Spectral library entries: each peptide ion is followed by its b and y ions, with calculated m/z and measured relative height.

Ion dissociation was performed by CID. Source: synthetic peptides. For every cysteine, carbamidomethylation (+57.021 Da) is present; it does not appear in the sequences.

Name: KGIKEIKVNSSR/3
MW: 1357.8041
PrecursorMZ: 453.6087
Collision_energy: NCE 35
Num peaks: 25
175.119 3 y1
262.151 2 y2
281.651 5 y5(2+)
299.208 3 b3
335.218 1 b6(2+)
345.698 11 y6(2+)
349.183 10 y3
399.266 18 b7(2+)
402.240 64 y7(2+)
427.303 5 b4
463.226 45 y4
466.762 6 y8(2+)
505.821 2 b9(2+)
530.809 15 y9(2+)
549.338 1 b10(2+)
556.345 13 b5
562.294 68 y5
587.351 15 y10(2+)
592.854 2 b11(2+)
615.862 100 y11(2+)
669.429 11 b6
690.389 8 y6
797.524 3 b7
803.473 5 y7
932.516 3 y8

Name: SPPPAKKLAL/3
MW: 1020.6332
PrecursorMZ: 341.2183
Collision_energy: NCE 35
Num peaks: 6
185.092 9 b2
353.716 1 b7(2+)
370.755 3 y7(2+)
410.258 1 b8(2+)
419.281 100 y8(2+)
467.808 15 y9(2+)

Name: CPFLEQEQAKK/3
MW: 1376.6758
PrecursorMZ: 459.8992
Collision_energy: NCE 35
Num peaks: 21
147.113 8 y1
237.655 5 y4(2+)
258.091 37 b2
275.208 5 y2
302.177 13 y5(2+)
346.245 18 y3
366.206 37 y6(2+)
405.159 21 b3
430.727 34 y7(2+)
474.303 18 y4
487.269 50 y8(2+)
518.243 21 b4
560.803 89 y9(2+)
603.346 55 y5
609.330 100 y10(2+)
616.292 16 b10(2+)
647.286 26 b5
731.405 8 y6
775.344 11 b6
904.387 3 b7
1103.483 5 b9

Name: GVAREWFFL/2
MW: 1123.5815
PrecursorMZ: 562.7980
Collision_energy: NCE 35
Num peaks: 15
228.134 3 b3
279.170 35 y2
384.235 8 b4
423.716 5 b7(2+)
426.239 11 y3
484.753 2 y7(2+)
497.251 100 b8(2+)
513.278 5 b5
612.318 2 y4
699.357 26 b6
741.361 1 y5
846.426 60 b7
897.462 2 y6
968.499 4 y7
993.494 19 b8

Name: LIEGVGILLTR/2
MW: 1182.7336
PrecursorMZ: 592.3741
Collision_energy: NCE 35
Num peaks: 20
227.175 22 b2
276.167 17 y2
356.218 9 b3
389.251 25 y3
413.239 6 b4
479.290 20 y9(2+)
502.335 45 y4
512.308 46 b5
535.832 3 y10(2+)
569.329 20 b6
615.419 18 y5
672.440 100 y6
682.413 19 b7
771.509 8 y7
795.497 16 b8
828.530 35 y8
908.582 12 b9
957.573 64 y9
1009.629 3 b10
1070.657 1 y10

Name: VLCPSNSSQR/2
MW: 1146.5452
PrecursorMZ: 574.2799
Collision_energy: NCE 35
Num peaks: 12
213.160 4 b2
373.190 32 b3
390.210 1 y3
468.204 100 y8(2+)
477.242 2 y4
524.746 4 y9(2+)
591.284 1 y5
671.318 1 b6
678.317 1 y6
758.350 1 b7
775.369 72 y7
935.400 15 y8

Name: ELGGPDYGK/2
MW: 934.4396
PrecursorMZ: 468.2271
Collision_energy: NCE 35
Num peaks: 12
147.113 4 y1
204.134 32 y2
243.134 8 b2
290.142 18 y5(2+)
318.653 4 y6(2+)
347.164 53 y7(2+)
367.198 23 y3
482.225 6 y4
569.257 2 b6
579.277 100 y5
636.299 23 y6
693.320 61 y7